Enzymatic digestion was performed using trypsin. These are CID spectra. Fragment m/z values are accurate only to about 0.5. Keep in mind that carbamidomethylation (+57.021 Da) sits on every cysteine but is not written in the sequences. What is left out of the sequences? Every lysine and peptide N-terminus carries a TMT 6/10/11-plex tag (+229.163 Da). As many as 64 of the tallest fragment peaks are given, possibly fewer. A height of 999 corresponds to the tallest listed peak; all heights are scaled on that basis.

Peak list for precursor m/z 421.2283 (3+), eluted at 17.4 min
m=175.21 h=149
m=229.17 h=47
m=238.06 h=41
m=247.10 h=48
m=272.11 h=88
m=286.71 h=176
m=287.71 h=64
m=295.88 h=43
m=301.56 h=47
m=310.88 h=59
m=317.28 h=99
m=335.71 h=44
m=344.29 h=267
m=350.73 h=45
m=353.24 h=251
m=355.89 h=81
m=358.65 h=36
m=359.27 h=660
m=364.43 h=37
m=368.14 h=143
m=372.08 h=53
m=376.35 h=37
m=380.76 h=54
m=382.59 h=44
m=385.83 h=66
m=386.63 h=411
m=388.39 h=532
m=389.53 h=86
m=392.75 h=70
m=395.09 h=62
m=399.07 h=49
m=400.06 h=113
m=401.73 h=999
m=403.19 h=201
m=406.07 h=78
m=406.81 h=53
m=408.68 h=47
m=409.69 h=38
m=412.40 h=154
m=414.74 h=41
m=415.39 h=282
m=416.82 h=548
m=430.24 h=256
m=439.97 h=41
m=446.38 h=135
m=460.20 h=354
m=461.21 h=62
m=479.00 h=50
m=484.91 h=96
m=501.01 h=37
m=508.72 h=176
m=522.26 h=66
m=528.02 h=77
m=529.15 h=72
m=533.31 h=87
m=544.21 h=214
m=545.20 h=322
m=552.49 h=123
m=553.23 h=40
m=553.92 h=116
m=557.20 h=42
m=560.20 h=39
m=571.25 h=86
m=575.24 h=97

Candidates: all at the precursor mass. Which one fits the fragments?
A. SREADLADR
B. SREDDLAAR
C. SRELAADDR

Answer: B, SREDDLAAR.

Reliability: almost certain, 99%
Assigned peaks: 359.27 b4²⁺, 416.82 b5²⁺, 415.39 precursor-H2O³⁺, 430.24 y4, 175.21 y1, 317.28 y3 or b1